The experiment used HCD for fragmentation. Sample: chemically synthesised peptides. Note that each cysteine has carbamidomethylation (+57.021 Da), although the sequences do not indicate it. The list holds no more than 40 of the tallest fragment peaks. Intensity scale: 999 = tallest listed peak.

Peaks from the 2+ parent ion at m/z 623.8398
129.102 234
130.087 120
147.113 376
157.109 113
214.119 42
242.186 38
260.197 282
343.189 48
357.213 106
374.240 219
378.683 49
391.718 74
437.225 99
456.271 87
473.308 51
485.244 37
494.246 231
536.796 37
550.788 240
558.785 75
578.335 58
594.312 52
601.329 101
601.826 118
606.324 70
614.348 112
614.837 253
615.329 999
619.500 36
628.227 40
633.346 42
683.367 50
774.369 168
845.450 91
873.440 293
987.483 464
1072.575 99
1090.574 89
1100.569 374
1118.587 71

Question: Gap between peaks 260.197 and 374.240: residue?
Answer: The difference is 114.043, which corresponds to asparagine (N), residue mass 114.043.

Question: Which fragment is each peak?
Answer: 129.102 y1-H2O; 130.087 y1-NH3; 147.113 y1; 214.119 int(VN); 242.186 y2-H2O; 260.197 y2; 343.189 b2; 357.213 y3-NH3; 374.240 y3; 378.683 b6-H2O 2+; 437.225 b7 2+; 456.271 b3; 473.308 y4; 485.244 b8-H2O 2+; 494.246 b8 2+; 550.788 b9 2+; 614.348 b5; 614.837 parent-H2O 2+; 615.329 parent-NH3 2+; 633.346 y5; 774.369 b6; 845.450 a7; 873.440 b7; 987.483 b8; 1072.575 a9; 1090.574 y9; 1100.569 b9

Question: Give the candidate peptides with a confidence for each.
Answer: RWLGTCVNLK
Match probability: 0.99

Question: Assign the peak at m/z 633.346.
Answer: At m/z 633.346: y5, corresponding to the last 5 residues (CVNLK), charge 1+.

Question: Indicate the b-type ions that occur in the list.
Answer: b2, b3, b5, b6, b7, b8 and b9.

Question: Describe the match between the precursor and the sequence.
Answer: With a calculated m/z of 623.8399, the error comes to -0.1 ppm.

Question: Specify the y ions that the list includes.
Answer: y1, y2, y3, y4, y5 and y9.